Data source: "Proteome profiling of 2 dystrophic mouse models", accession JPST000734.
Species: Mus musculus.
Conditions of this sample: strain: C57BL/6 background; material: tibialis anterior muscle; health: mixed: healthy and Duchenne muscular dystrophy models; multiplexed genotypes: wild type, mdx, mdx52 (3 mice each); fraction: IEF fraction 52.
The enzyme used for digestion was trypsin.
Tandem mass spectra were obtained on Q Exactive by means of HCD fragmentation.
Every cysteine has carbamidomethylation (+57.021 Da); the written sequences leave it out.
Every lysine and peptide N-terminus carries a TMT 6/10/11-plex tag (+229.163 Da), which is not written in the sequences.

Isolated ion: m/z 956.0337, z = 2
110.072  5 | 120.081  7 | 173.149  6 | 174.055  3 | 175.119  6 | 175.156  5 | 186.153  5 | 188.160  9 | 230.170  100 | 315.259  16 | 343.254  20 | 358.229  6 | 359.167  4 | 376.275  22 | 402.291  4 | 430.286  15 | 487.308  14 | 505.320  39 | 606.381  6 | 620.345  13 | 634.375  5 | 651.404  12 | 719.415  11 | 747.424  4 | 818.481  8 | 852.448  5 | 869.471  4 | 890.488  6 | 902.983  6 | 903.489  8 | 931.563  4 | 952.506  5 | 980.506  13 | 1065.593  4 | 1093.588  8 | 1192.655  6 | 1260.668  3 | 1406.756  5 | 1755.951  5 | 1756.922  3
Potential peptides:
  LSGFW[Dioxidation]QLVVDEK | 90%
Mods: dioxidation on W5 | Theoretical neutral mass: 1910.0555 Da | Precursor mass error: -1.4 ppm | Intensity explained: 77% | Bond coverage: 11 of 11 | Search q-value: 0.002 | From protein: Stalled ribosome sensor GCN1 (Gcn1, E9PVA8) | Precursor neutral mass: 1910.053 Da
Ion assignments:
376.275  y1
505.320  y2
620.345  y3
719.415  y4
818.481  y5
931.563  y6
343.254  b1
430.286  b2
487.308  b3
634.375  b4
852.448  b5
980.506  b6
1093.588  b7
1192.655  b8
1406.756  b10
1260.668  y8-17
315.259  a1
402.291  a2
606.381  a4
952.506  a6
1065.593  a7
120.081  imm. F
230.170  intact tag